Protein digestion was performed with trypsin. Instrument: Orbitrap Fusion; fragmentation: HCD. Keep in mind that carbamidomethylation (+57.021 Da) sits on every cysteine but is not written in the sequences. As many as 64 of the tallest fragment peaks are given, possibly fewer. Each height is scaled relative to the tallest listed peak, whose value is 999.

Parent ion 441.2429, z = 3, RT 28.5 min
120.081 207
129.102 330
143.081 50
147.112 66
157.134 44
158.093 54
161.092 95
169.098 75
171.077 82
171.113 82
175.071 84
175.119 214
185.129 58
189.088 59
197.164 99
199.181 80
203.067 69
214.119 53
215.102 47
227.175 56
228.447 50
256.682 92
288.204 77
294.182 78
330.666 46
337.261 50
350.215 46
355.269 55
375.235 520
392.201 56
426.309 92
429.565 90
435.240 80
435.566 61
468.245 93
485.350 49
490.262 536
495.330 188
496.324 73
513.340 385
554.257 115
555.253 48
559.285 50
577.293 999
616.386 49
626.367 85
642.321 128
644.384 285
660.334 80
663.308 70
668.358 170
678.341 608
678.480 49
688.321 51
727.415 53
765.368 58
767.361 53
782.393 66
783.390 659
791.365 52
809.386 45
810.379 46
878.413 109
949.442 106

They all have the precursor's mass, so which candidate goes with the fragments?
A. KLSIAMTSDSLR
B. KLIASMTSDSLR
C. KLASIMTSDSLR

B

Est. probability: 0.99
Peaks accounted for: IA-CO internal (157.134); y1-NH3+ (158.093); TS-CO internal (161.092); TS-H2O internal (171.077); SD-CO internal (175.071); y1+ (175.119); IA internal (185.129); TS internal (189.088); LI-CO internal (199.181); SD internal (203.067); LI internal (227.175); y2+ (288.204); y6-H2O++ (330.666); b3-H2O+ (337.261); b3+ (355.269); y3+ (375.235); b4+ (426.309); precursor-H2O+++ (435.240); precursor-NH3+++ (435.566); y4+ (490.262); b5-H2O+ (495.330); b5+ (513.340); y5-H2O+ (559.285); y5+ (577.293); a6+ (616.386); b6-H2O+ (626.367); b6+ (644.384); y6-H2O+ (660.334); y6+ (678.341); b7-H2O+ (727.415); y7-H2O+ (791.365); y7+ (809.386); y8-H2O+ (878.413); y9-H2O+ (949.442)